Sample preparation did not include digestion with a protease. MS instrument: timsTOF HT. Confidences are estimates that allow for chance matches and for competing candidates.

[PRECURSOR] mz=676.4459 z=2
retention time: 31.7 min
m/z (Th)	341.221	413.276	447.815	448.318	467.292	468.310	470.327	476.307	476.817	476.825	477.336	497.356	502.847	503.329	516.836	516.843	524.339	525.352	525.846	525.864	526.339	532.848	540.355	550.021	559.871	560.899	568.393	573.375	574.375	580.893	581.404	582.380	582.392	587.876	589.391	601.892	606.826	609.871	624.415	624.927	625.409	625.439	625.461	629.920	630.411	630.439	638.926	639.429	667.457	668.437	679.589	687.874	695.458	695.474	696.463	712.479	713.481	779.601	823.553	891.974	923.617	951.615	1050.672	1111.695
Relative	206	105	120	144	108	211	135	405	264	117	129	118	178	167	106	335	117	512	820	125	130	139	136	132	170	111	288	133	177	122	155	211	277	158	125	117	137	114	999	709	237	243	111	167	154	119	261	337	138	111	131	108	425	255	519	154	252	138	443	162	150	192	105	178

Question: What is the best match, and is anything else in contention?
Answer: RLAAIVAKQVLLG
Confidence: 99%

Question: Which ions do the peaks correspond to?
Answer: int. QVL (341.22), b9^2 (476.31), a5 (497.36), b10-18^2 (516.84), b5 (525.35), b10^2 (525.85), b11-18^2 (573.38), b11^2 (582.38), b6 (624.42), b12-18^2 (629.92), b12-17^2 (630.41), b12^2 (638.93), b12^2 M+1 (639.43), a7 (667.46), b7 (695.46), b8 (823.55), a9 (923.62), b9 (951.62), b10 (1050.67)

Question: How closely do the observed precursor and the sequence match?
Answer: Calculated m/z: 676.4428; error: +4.5 ppm.

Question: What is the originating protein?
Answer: Large ribosomal subunit protein uL13 (Rpl13a, P19253), residues 18 to 30; number of other genes with the same peptide: 1.

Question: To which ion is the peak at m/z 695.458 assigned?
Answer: m/z 695.458 represents b7, namely the first 7 residues (RLAAIVA), charge 1+.